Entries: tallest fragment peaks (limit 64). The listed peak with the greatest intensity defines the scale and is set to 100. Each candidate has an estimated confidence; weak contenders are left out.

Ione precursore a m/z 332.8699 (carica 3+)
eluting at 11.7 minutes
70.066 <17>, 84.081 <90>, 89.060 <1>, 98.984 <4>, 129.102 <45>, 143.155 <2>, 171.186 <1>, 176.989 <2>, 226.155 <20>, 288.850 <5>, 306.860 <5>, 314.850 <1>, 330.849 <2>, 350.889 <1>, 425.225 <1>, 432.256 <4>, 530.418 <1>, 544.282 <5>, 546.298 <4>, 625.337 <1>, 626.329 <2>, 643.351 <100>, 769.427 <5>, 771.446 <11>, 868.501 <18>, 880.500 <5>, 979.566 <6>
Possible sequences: {"KPKPNGRTV": "near certain"}
Modified residues: none
Chemical formula: C43H77N15O12
Calculated mass: 995.5876 Da
Bond coverage: 5 of 8
Stretches of unproven order: G6-V9
Ions assigned:
70.066 <17> <imm P>, 84.081 <90> <imm K-NH3>, 89.060 <1> <unknown>, 98.984 <4> <unknown>, 129.102 <45> <unknown>, 143.155 <2> <unknown>, 171.186 <1> <unknown>, 176.989 <2> <unknown>, 226.155 <20> <b2>, 288.850 <5> <unknown>, 306.860 <5> <unknown>, 314.850 <1> <unknown>, 330.849 <2> <unknown>, 350.889 <1> <unknown>, 425.225 <1> <internal PNGR>, 432.256 <4> <y4>, 530.418 <1> <unknown>, 544.282 <5> <unknown>, 546.298 <4> <y5>, 625.337 <1> <y6-H2O>, 626.329 <2> <y6-NH3>, 643.351 <100> <y6>, 769.427 <5> <unknown>, 771.446 <11> <y7>, 868.501 <18> <y8>, 880.500 <5> <unknown>, 979.566 <6> <unknown>

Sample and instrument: This one is from Homo sapiens. Conditions of this sample: extract: MHC class I immunoprecipitated peptides. No protease was added before measurement. For these measurements the instrument was orbitrap.